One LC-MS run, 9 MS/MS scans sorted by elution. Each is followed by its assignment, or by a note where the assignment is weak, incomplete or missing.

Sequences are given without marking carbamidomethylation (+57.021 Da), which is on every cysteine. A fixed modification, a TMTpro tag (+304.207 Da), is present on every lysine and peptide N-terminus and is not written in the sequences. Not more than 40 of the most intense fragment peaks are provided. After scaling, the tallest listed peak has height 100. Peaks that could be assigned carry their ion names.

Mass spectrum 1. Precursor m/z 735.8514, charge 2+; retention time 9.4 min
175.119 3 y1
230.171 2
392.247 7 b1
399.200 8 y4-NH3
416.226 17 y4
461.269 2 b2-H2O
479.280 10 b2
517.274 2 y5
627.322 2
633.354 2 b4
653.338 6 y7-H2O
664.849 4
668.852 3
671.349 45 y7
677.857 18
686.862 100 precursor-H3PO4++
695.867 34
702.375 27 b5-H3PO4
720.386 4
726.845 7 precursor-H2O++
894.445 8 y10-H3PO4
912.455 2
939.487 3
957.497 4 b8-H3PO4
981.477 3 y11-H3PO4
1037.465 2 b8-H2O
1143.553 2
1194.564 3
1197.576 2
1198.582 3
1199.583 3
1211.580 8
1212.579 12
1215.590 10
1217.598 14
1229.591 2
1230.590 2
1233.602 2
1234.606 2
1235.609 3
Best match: SSPGS[+79.9663]PGTPGSR
Est. probability: 98%
Monoisotopic mass: 1469.6836 Da
Precursor error: +3.1 ppm
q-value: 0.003
Species: Mus musculus
Precursor neutral mass: 1469.688 Da

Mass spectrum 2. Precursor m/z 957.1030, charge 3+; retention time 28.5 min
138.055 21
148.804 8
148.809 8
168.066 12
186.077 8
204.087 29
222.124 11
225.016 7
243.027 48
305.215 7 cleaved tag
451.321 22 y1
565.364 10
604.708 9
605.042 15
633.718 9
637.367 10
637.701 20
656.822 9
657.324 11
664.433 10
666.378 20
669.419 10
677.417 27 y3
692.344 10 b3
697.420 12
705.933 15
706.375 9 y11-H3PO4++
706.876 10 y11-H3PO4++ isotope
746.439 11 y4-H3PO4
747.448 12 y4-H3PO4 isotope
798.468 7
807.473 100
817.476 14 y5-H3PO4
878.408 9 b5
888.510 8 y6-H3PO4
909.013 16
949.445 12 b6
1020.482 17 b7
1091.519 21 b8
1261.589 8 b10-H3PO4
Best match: EEEEGAAATS[+79.9663]PPAEEAAS[+79.9663]PEK picked at isotope +1
Est. probability: 90%
Next best: EEEEGAAAT[+79.9663]SPPAEEAAS[+79.9663]PEK picked at isotope +1 (prob. 5%)
The peaks do not settle the modification site.
Monoisotopic mass: 2867.2648 Da
Species: Mus musculus
Precursor neutral mass: 2868.287 Da (M+1 peak)

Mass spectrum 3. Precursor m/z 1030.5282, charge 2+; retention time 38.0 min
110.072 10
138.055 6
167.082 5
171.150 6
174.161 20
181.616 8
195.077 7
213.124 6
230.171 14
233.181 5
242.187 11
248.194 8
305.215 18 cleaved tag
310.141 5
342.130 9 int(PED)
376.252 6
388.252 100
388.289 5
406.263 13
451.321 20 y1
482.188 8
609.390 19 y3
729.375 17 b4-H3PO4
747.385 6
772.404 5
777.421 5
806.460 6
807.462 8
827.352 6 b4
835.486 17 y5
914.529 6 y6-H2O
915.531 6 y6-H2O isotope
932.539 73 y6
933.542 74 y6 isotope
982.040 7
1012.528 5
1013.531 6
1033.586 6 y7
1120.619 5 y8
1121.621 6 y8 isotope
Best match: T[+79.9663]PEDISTPPEGTK
Est. probability: 98%
Monoisotopic mass: 2059.0372 Da
Precursor error: +2.3 ppm
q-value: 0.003
Species: Mus musculus
Precursor neutral mass: 2059.042 Da

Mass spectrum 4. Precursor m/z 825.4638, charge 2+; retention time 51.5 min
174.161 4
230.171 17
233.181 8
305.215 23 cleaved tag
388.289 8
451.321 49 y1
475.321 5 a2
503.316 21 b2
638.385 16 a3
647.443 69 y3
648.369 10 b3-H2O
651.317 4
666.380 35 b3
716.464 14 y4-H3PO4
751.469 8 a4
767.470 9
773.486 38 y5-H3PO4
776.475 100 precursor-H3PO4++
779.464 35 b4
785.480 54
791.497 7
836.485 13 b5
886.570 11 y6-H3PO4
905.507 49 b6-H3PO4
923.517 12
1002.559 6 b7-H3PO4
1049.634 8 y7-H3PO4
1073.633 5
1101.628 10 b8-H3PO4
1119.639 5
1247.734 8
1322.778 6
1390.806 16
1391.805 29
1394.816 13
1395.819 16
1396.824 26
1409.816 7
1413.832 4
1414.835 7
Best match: PTYLGS[+79.9663]PVK
Est. probability: 99%
Monoisotopic mass: 1648.9087 Da
Precursor error: +2.7 ppm
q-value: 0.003
Species: Mus musculus
Precursor neutral mass: 1648.913 Da

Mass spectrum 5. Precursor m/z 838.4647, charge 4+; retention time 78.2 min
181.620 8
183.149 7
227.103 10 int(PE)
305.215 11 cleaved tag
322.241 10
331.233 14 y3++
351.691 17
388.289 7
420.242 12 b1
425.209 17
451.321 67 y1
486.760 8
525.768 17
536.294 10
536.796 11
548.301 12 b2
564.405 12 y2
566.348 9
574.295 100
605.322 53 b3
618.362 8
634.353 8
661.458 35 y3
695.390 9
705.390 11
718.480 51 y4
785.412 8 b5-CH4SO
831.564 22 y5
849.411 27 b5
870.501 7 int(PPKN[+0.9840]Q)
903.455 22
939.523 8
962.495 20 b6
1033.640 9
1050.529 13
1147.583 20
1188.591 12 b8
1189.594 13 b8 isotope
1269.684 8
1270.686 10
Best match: DQGPM[+15.9949]LPEPPKN[+0.9840]QS[+79.9663]PVVLGPIK
Est. probability: 65%
Next best: DQGPM[+15.9949]LPEPPKNQ[+0.9840]S[+79.9663]PVVLGPIK (prob. 20%); none of these (prob. 15%)
Species: Mus musculus
Precursor neutral mass: 3349.830 Da

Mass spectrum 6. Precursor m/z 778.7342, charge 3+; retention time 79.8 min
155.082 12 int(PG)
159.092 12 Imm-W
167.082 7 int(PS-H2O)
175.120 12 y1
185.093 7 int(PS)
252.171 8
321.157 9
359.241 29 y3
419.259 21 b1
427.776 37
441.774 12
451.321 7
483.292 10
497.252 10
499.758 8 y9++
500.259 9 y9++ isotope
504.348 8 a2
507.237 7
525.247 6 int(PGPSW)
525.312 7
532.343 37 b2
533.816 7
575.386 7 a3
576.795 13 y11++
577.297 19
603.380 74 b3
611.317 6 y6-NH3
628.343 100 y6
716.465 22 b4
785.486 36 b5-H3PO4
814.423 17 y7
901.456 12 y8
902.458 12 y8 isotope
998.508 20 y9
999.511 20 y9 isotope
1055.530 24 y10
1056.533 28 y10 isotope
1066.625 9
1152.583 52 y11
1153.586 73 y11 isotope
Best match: NLAIS[+79.9663]PTTPGPSWPGDALR
Est. probability: 98%
Monoisotopic mass: 2333.1742 Da
Precursor error: +2.8 ppm
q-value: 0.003
Species: Mus musculus
Precursor neutral mass: 2333.181 Da

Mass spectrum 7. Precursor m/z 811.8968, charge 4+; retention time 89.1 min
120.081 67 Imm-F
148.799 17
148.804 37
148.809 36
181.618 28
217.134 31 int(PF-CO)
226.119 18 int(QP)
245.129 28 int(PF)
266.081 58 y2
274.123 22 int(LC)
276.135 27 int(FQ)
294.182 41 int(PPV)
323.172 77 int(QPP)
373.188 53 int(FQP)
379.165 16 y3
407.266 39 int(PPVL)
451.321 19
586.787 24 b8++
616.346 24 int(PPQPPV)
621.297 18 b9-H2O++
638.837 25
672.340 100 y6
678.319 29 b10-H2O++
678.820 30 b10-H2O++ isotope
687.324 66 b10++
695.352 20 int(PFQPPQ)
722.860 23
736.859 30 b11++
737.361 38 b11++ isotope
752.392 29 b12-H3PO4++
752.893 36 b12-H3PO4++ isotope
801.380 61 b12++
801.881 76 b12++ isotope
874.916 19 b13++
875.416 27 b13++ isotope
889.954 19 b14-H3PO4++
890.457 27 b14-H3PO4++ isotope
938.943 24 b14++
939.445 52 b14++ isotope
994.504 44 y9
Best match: RSSAGS[+79.9663]LESNVEFQPFQPPQPPVLCS picked at isotope +2
Est. probability: 50%
Next best: RSS[+79.9663]AGSLESNVEFQPFQPPQPPVLCS picked at isotope +2 (prob. 20%); RS[+79.9663]SAGSLESNVEFQPFQPPQPPVLCS picked at isotope +2 (prob. 15%); RSSAGSLES[+79.9663]NVEFQPFQPPQPPVLCS picked at isotope +2 (prob. 10%)
The peaks do not settle the modification site.
Species: Mus musculus
Precursor neutral mass: 3243.558 Da (M+2 peak)

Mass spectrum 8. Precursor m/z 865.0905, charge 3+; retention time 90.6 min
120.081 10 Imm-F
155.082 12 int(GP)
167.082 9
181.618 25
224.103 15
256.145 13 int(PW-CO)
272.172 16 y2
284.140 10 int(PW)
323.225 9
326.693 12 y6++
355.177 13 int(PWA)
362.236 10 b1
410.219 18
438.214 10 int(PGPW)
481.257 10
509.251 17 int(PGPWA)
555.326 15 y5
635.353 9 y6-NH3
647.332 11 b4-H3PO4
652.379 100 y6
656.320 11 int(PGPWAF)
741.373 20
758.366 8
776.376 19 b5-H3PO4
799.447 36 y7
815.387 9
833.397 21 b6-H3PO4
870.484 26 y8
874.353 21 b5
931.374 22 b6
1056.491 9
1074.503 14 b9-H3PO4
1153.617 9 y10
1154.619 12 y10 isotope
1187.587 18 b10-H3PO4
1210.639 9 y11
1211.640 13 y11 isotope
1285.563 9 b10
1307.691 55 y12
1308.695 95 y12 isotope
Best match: GSS[+79.9663]EEGPSGLPGPWAFPPSVPR picked at isotope +1
Est. probability: 50%
Next best: GS[+79.9663]SEEGPSGLPGPWAFPPSVPR picked at isotope +1 (prob. 45%)
The peaks do not settle the modification site.
Species: Mus musculus
Precursor neutral mass: 2592.250 Da (M+1 peak)

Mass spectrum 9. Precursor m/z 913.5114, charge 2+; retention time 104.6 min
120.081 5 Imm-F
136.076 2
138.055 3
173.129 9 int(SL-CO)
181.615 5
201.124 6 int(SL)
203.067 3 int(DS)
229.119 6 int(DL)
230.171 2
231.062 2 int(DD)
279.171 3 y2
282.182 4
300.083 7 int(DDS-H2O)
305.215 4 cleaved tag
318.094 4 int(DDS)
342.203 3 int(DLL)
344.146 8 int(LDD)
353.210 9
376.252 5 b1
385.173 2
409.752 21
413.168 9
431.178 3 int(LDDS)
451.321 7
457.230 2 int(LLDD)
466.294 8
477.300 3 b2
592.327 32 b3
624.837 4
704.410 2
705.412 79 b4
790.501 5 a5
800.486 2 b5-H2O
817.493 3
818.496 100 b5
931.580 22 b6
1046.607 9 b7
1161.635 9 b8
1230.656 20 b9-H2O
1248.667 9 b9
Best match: ATDLLLDDSLVSLF
Est. probability: 99%
Monoisotopic mass: 1825.0045 Da
Precursor error: +2.0 ppm
Species: Mus musculus
Precursor neutral mass: 1825.008 Da

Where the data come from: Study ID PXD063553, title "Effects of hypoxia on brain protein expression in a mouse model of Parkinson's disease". The sample was sourced from Mus musculus. The study tests whether chronic continuous hypoxia (11% oxygen) prevents neurodegeneration in a mouse Parkinson's disease model made by intrastriatal injection of alpha-synuclein preformed fibrils, with alpha-synuclein monomer as the control. Substantia nigra proteomes and phosphoproteomes from four groups (monomer or fibril injection, each under normoxia or hypoxia) were quantified by TMTpro multiplexing. Experimental condition: strain: C57BL/6J; material: substantia nigra; extract: phosphopeptide enrichment (Fe-NTA); method: TMTpro multiplex, Orbitrap LC-MS/MS; mixed conditions: alpha-synuclein monomer or preformed fibril injection, normoxia (21% oxygen) or hypoxia (11% oxygen). Cleavage enzyme: trypsin. Fragment ions were generated by HCD.